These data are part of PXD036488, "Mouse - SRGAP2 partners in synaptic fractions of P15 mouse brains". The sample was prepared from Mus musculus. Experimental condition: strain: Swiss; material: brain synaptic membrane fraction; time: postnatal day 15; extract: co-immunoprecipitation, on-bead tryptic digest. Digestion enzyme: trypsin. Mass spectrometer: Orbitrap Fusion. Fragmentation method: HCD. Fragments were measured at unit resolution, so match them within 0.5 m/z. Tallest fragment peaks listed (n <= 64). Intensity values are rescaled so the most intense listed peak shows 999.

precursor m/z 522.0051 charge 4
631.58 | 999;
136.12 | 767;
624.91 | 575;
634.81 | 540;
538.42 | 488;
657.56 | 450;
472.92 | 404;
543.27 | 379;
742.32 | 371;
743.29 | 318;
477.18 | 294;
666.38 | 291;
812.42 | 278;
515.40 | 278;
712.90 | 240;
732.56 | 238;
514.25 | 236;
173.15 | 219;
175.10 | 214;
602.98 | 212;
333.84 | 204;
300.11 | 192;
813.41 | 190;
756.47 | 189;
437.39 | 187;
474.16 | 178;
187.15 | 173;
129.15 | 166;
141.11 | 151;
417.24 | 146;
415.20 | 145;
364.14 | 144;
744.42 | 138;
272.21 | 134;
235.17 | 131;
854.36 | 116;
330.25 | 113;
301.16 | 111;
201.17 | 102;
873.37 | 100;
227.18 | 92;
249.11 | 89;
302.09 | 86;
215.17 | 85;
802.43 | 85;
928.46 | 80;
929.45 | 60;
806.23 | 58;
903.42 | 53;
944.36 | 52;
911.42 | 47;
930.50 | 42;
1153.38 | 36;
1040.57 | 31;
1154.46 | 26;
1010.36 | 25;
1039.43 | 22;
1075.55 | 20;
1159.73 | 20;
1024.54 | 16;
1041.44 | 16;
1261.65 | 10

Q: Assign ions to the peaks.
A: 631.58 = y11^2+; 136.12 = imm. Y; 538.42 = y9^2+; 472.92 = y8^2+; 477.18 = b4; 712.90 = y12^2+; 175.10 = y1; 602.98 = y10^2+; 756.47 = y13^2+; 437.39 = y7^2+; 415.20 = y3-NH3; 364.14 = b3; 235.17 = b2; 873.37 = y7; 802.43 = y6; 806.23 = b7-H2O; 944.36 = y8; 1010.36 = b9; 1075.55 = y9; 1261.65 = y11

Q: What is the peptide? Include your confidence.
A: M[Oxidation]SELPSYGEMAAEKLKER 99%

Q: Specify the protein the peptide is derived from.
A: EH domain-binding protein 1 (Ehbp1, Q69ZW3), residues 885 to 902.